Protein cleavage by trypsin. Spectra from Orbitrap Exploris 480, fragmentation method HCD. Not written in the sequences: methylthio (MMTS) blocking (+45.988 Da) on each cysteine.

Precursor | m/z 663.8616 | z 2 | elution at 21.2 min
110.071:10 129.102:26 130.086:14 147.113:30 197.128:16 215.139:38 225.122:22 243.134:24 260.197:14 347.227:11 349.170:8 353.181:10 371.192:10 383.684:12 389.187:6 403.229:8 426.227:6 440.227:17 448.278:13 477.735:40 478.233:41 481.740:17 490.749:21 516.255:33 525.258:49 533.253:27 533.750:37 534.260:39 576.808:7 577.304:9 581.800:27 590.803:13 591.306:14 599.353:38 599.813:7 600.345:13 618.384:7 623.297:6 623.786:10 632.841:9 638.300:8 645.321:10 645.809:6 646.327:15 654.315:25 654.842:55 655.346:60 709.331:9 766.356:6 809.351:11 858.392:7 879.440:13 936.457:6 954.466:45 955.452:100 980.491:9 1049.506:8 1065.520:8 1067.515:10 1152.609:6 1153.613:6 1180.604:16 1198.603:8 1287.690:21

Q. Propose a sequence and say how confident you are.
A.
#1 REQSHAGLTSLK: 99%

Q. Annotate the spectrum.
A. prec-NH3^2 = 655.346, prec-H2O^2 = 654.842, b10-H2O^2 = 525.258, b10^2 = 534.260, int LT = 215.139, y1 = 147.113, b11-H2O^2 = 581.800, y1-H2O = 129.102, b9^2 = 490.749, b9-H2O^2 = 481.740, b8^2 = 440.227, int LT-H2O = 197.128, b11 = 1180.604, y2 = 260.197, b11^2+i = 591.306, y1-NH3 = 130.086, b11^2 = 590.803, y4 = 448.278, b8 = 879.440, b7^2 = 383.684, y3 = 347.227, imm. H = 110.071, b10 = 1067.515, y11-NH3^2 = 577.304, b6 = 709.331, b9 = 980.491, b5 = 638.300, b10-H2O = 1049.506, y6 = 618.384, y11-H2O^2 = 576.808, y11-H2O+i = 1153.613, b7 = 766.356, y11-H2O = 1152.609

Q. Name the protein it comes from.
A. 2-oxo-4-hydroxy-4-carboxy-5-ureidoimidazoline decarboxylase (Urad, M0RCU5), residues 86 to 97.